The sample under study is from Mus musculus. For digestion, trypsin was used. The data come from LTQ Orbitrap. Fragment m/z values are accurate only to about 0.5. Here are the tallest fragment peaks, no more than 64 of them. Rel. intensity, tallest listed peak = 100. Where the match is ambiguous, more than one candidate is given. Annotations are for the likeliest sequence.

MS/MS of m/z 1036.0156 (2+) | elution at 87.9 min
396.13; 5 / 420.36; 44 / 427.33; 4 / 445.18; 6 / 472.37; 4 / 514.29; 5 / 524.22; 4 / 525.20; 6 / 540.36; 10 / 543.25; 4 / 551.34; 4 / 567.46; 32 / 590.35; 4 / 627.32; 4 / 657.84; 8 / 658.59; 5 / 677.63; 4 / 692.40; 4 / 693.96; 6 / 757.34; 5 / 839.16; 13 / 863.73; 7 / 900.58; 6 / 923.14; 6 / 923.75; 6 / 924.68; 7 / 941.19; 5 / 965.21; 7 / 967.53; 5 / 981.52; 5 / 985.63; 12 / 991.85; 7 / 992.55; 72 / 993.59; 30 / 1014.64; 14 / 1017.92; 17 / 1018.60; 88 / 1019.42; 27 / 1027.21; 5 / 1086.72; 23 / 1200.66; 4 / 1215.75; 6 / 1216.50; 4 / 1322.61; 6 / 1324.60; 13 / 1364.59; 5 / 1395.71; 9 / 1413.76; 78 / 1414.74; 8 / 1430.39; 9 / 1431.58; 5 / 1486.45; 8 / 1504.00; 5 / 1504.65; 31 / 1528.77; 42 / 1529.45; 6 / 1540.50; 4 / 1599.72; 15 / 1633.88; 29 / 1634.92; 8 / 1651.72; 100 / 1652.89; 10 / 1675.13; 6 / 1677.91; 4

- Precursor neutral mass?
  First m/z − 1.00728, then × 2: 2070.017 Da.

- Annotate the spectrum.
  y4 at 420.36; y5 at 567.46; y8 at 923.75; y9 at 1086.72; y10 at 1215.75; y12 at 1413.76; y13 at 1528.77; y14 at 1599.72; y16 2+ at 900.58; y17 2+ at 965.21; b5 at 472.37; b6 at 543.25; b10 at 985.63; b14 at 1504.65; b15 at 1651.72; y12-H2O at 1395.71; b6-H2O at 525.20; b10-H2O at 967.53; b15-H2O at 1633.88; p-H2O 2+ at 1027.21; y12 isotope at 1414.74; b15-H2O isotope at 1634.92; b15 isotope at 1652.89

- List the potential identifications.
  - AAESLADPTEYENLFPGLK[+6.0201], 0.99

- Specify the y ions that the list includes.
  y4, y5, y8, y9, y10, y12, y13, y14, y16 and y17.